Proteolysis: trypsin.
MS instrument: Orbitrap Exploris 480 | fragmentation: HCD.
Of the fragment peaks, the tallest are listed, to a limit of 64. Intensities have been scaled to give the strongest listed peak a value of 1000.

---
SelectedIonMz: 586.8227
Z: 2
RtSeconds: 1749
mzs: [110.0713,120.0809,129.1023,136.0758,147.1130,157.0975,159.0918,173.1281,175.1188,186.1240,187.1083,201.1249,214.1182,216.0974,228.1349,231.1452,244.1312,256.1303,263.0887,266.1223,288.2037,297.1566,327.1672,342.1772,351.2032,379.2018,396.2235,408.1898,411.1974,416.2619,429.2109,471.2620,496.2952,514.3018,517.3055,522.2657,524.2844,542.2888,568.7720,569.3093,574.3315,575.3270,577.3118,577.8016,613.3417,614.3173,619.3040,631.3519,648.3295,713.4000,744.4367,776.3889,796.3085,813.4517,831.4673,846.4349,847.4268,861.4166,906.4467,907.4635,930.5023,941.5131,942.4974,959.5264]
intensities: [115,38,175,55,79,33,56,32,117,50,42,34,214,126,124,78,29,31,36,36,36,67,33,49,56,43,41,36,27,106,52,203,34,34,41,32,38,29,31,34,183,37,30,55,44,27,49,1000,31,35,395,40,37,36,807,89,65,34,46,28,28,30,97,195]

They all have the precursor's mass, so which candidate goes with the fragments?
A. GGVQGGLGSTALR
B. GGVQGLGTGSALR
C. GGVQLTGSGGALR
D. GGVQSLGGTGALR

D - GGVQSLGGTGALR. b and y ions with a match: 7 for A, 7 for B, 8 for C and 13 for D.

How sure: near certain
Assignments:
631.35,y7
831.47,y9
744.44,y8
214.12,b3
471.26,y10-H2O++
959.53,y10
574.33,y6
129.10,int GV-CO
216.10,int QS
228.13,int VQ
175.12,y1
416.26,y4
942.50,y10-NH3
429.21,b5
186.12,a3
342.18,b4
613.34,y7-H2O
517.31,y5
524.28,b6-H2O
813.45,y9-H2O
288.20,y2
514.30,a6
201.12,int SL
157.10,int GV
173.13,int SL-CO
941.51,y10-H2O
542.29,b6
411.20,b5-H2O